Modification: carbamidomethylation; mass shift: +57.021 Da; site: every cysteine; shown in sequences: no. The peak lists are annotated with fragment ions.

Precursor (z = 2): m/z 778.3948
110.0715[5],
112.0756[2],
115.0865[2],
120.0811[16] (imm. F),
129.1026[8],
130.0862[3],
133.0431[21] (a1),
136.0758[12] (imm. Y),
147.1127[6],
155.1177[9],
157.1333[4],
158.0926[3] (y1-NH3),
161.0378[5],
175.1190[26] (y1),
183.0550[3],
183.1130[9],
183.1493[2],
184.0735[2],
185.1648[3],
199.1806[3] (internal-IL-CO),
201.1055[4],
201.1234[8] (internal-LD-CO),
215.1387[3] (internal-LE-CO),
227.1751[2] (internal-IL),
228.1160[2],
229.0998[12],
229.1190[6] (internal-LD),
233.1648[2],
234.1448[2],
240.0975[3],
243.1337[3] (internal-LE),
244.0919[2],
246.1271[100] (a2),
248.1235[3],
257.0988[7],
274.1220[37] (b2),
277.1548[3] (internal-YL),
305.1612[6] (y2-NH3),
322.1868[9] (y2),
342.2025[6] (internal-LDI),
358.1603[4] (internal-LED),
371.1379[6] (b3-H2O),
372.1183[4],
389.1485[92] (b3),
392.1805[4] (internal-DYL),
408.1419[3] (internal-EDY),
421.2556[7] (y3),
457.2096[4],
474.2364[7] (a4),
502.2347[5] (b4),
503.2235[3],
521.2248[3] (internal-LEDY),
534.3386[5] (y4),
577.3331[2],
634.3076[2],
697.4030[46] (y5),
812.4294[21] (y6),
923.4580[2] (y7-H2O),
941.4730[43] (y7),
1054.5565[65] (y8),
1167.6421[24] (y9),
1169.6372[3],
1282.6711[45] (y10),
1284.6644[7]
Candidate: CLDILEDYLVFR
Conf.: 0.99
Elemental formula: C71H110N16O21S | Calculated monoisotopic mass: 1554.7752 Da | Cleavages seen: 10 of 11 | Order not shown by the fragments: C1-L2

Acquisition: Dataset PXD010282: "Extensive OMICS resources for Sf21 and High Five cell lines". The study's record names Spodoptera frugiperda and Trichoplusia ni. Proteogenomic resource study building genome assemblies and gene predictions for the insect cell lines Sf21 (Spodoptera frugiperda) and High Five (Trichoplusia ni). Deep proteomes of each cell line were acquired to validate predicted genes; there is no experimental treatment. Recorded for this sample: strain: Sf21; material: cells; extract: tryptic peptides, high pH reversed-phase prefractionated; method: MaxQuant Andromeda peak list, HCD FTMS. Proteins were proteolysed with trypsin. Processing: isotope clusters collapsed and converted to charge 1; other peaks left as measured.